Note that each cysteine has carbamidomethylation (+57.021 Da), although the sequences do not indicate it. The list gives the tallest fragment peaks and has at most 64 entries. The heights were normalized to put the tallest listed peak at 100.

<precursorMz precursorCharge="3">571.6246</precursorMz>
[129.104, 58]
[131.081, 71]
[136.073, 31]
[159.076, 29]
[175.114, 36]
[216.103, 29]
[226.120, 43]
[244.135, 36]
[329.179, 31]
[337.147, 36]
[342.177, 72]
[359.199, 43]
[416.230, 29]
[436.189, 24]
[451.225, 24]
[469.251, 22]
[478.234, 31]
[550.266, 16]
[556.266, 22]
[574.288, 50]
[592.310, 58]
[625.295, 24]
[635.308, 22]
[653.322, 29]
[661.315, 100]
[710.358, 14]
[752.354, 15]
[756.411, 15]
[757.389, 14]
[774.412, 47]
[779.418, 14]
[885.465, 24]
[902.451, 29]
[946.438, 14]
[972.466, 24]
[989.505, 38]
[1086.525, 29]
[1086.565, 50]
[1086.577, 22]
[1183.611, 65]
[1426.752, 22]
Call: SAQDKPPSQLSSQPSR - 0.99
Intensity explained: 59%
Cleavages seen: 11 of 15
Source protein: Tripartite motif-containing 80 (Trim80, Q3V061)
Residues: 34-49
Taxon: Mus musculus
Measured neutral mass: 1711.852 Da
Residues whose order the peaks leave open: S1-A2, D4-K5, P14-R16
Fragment matches:
[129.104, 58] ?
[131.081, 71] a2
[136.073, 31] ?
[159.076, 29] b2
[175.114, 36] ?
[216.103, 29] ?
[226.120, 43] int QP
[244.135, 36] y4 2+
[329.179, 31] ?
[337.147, 36] ?
[342.177, 72] y3-NH3
[359.199, 43] y3
[416.230, 29] ?
[436.189, 24] ?
[451.225, 24] ?
[469.251, 22] y4-H2O
[478.234, 31] ?
[550.266, 16] ?
[556.266, 22] ?
[574.288, 50] y5
[592.310, 58] y11 2+
[625.295, 24] ?
[635.308, 22] ?
[653.322, 29] ?
[661.315, 100] y6
[710.358, 14] ?
[752.354, 15] ?
[756.411, 15] y7-H2O
[757.389, 14] y7-NH3
[774.412, 47] y7
[779.418, 14] ?
[885.465, 24] ?
[902.451, 29] y8
[946.438, 14] ?
[972.466, 24] y9-NH3
[989.505, 38] y9
[1086.525, 29] ?
[1086.565, 50] y10
[1086.577, 22] ?
[1183.611, 65] y11
[1426.752, 22] y13

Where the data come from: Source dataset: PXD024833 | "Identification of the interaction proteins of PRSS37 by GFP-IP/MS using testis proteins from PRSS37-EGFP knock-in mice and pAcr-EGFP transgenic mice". The material is from Mus musculus. Sample details: material: testis; genotype: PRSS37-EGFP knock-in heterozygous; extract: anti-GFP immunoprecipitation. Digestion was done with trypsin. Instrument = TripleTOF 5600.